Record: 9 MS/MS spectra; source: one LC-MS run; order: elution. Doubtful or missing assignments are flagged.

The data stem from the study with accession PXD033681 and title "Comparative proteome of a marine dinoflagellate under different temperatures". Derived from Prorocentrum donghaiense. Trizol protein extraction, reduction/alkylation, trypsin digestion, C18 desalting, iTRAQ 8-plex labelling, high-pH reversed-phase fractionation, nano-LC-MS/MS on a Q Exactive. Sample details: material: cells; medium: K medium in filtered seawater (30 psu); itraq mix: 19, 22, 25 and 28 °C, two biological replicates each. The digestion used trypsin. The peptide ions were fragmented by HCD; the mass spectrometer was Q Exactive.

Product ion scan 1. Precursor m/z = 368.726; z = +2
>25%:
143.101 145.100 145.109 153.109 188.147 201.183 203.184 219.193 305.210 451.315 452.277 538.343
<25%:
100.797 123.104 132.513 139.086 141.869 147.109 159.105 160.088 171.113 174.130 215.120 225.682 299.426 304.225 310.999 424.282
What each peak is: no assignments
ID: unassigned

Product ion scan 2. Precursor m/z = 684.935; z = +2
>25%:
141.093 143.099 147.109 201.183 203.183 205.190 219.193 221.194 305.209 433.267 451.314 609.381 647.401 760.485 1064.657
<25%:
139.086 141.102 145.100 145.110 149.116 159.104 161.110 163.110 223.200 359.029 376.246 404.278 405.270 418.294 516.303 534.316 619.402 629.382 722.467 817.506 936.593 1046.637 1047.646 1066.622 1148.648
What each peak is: [(451.314, "y1+"), (609.381, "y3+"), (722.467, "y4+"), (936.593, "y6+"), (433.267, "b1+"), (534.316, "b2+"), (647.401, "b3+"), (760.485, "b4+"), (817.506, "b5+"), (516.303, "b2-H2O+"), (629.382, "b3-H2O+"), (405.270, "a1+"), (619.402, "a3+"), (305.209, "intact tag")]
ID: [iTRAQ8plex]-QTLLGTK[iTRAQ8plex] 0.90

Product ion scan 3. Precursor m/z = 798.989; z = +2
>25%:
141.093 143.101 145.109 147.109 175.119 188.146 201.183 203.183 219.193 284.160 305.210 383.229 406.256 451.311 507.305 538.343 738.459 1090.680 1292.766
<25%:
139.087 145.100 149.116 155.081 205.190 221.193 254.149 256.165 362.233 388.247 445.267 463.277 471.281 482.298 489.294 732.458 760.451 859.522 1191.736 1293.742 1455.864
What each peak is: [(451.311, "y1+"), (538.343, "y2+"), (738.459, "y4+"), (1090.680, "y8+"), (1191.736, "y9+"), (406.256, "b1+"), (507.305, "b2+"), (760.451, "b5+"), (859.522, "b6+"), (489.294, "b2-H2O+"), (254.149, "internal-PGV"), (256.165, "internal-GVV"), (305.210, "intact tag")]
ID: [iTRAQ8plex]-TTPGVVSISK[iTRAQ8plex] 0.85

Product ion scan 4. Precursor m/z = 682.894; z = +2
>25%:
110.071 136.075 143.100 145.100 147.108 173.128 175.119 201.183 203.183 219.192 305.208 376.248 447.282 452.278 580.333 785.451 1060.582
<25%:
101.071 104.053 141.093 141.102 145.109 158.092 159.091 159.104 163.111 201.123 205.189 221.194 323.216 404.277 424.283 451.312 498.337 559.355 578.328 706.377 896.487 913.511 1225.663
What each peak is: [(175.119, "y1+"), (559.355, "y5+"), (785.451, "y7+"), (913.511, "y8+"), (452.278, "b1+"), (580.333, "b2+"), (158.092, "y1-NH3+"), (896.487, "y8-NH3+"), (424.283, "a1+"), (101.071, "imm(Q)")]
ID: [iTRAQ8plex]-FQPELGTLR 0.70

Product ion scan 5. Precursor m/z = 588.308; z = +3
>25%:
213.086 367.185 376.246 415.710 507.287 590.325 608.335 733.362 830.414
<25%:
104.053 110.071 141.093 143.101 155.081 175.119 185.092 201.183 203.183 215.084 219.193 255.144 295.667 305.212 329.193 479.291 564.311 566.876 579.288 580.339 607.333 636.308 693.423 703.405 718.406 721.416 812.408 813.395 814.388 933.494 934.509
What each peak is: no assignments
ID: unidentified

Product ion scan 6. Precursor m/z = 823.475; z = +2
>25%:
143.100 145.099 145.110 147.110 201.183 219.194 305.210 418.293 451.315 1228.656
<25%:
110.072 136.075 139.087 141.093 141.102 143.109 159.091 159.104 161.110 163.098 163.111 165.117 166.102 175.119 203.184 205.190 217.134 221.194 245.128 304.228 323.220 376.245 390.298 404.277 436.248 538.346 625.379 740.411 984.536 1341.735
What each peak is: [(451.315, "y1+"), (538.346, "y2+"), (625.379, "y3+"), (740.411, "y4+"), (984.536, "y6+"), (1228.656, "y8+"), (418.293, "b1+"), (390.298, "a1+"), (305.210, "intact tag")]
ID: [iTRAQ8plex]-LPFMIDSSK[iTRAQ8plex] 0.90

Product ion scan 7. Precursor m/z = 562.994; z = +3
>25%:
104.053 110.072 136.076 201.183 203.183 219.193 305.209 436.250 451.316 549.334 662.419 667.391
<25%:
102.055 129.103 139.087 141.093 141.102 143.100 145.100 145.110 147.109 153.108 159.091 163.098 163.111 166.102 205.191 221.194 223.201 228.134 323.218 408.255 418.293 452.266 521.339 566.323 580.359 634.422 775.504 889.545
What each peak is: [(451.316, "y1+"), (580.359, "y2+"), (667.391, "y3+"), (436.250, "b1+"), (549.334, "b2+"), (662.419, "b3+"), (775.504, "b4+"), (889.545, "b5+"), (408.255, "a1+"), (521.339, "a2+"), (634.422, "a3+"), (228.134, "internal-LN"), (102.055, "imm(E)"), (104.053, "imm(M)"), (305.209, "intact tag")]
ID: [iTRAQ8plex]-MLILNMSEK[iTRAQ8plex] 0.99

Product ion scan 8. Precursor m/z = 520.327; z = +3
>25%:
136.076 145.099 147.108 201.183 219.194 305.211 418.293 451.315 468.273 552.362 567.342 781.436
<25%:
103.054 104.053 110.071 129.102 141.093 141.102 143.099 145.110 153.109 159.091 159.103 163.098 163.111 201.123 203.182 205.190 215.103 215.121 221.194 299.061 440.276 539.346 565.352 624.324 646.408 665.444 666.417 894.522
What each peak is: no assignments
ID: unidentified

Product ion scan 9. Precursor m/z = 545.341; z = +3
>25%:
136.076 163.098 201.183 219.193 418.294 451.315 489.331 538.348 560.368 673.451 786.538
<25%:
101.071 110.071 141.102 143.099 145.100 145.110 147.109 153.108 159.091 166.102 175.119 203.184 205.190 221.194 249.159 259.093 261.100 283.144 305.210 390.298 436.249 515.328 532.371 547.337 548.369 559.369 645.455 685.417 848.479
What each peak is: [(451.315, "y1+"), (538.348, "y2+"), (685.417, "y3+"), (848.479, "y4+"), (418.294, "b1+"), (489.331, "b2+"), (560.368, "b3+"), (673.451, "b4+"), (786.538, "b5+"), (390.298, "a1+"), (532.371, "a3+"), (645.455, "a4+"), (136.076, "imm(Y)"), (305.210, "intact tag")]
ID: [iTRAQ8plex]-IAAILYFSK[iTRAQ8plex] 0.99